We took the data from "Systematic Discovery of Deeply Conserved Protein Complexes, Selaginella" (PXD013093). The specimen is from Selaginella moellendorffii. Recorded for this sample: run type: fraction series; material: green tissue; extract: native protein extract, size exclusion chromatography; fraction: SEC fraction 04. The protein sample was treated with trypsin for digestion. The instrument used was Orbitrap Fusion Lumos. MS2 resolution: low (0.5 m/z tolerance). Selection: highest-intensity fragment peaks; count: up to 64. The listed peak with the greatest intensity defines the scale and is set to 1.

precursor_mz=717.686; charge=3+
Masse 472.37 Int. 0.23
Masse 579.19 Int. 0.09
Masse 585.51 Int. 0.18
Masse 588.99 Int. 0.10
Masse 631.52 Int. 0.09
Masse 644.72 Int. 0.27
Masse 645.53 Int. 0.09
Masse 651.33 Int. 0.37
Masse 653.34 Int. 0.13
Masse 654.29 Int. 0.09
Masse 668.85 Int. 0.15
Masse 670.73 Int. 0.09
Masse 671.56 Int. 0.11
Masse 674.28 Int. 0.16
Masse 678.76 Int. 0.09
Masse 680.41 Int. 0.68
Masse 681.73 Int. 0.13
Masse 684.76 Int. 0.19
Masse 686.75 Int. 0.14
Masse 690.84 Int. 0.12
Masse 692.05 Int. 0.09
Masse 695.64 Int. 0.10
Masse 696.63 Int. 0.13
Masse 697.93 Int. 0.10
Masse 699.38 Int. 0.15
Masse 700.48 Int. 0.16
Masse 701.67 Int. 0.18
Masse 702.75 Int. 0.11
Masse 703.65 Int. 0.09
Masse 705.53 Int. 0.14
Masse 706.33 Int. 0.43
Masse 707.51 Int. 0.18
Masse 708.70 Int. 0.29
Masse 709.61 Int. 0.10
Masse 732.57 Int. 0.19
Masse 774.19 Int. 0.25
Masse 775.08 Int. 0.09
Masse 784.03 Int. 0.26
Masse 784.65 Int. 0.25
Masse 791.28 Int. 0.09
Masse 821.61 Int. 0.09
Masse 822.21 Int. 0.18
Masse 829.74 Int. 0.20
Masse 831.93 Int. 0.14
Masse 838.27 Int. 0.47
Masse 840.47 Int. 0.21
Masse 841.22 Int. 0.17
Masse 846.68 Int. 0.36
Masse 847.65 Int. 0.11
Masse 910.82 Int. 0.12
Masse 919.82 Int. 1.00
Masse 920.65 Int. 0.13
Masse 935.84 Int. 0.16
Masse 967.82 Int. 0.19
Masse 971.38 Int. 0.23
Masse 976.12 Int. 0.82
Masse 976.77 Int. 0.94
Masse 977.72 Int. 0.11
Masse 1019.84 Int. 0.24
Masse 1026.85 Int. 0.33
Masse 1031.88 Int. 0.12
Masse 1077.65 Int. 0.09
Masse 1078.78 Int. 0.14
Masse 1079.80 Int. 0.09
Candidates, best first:
#1 VTLYQDAHM(ox)TENFLPDIK: high, 99%
Molecular formula: C96H147N23O31S | Calculated mass: 2150.0354 Da | Cleavages seen: 10 of 17 | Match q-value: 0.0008 | Precursor neutral mass: 2150.036 Da | Order not fixed by the main ion series: D6-T10, P15-K18
Marked peaks: y4 at 472.37, y5 at 585.51, b10^2 at 588.99, y16^3 at 651.33, b11^2 at 653.34, y6 at 732.57, y13^2 at 774.19, b13^2 at 784.03, y14^2 at 838.27, b14^2 at 840.47, y7 at 846.68, y7 13C at 847.65, y15^2 at 919.82, y16^2 at 976.12, y17^2 at 1026.85